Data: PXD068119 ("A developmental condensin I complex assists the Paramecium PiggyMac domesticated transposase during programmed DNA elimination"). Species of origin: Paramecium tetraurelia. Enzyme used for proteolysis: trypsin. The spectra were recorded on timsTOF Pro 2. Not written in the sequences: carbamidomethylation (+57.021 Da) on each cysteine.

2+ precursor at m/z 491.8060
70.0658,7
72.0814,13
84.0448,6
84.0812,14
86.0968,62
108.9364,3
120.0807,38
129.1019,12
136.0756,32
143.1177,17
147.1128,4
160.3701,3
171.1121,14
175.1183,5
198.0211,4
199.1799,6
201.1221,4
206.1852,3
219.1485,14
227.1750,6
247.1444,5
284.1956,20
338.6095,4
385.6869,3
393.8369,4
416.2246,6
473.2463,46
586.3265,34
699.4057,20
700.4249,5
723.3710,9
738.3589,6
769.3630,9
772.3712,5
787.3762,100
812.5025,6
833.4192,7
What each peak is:
* 86.0968 = imm. L/I
* 473.2463 = y(5)
* 586.3265 = y(6)
* 284.1956 = b(3)
* 699.4057 = y(7)
* 143.1177 = a(2)
* 171.1121 = b(2)
* 72.0814 = imm. V
* 70.0658 = imm. P
* 812.5025 = y(8)
* 416.2246 = y(4)
* 199.1799 = int(IL-CO)
* 227.1750 = int(IL)
* 175.1183 = y(1)
Suggested sequence: AVILLGGPSR
P(correct): 0.99
PTMs: none
Calculated mass: 981.5971 Da
Precursor error: +0.3 ppm
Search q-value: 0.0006
Stretches of unproven order: A1-V2, G7-S9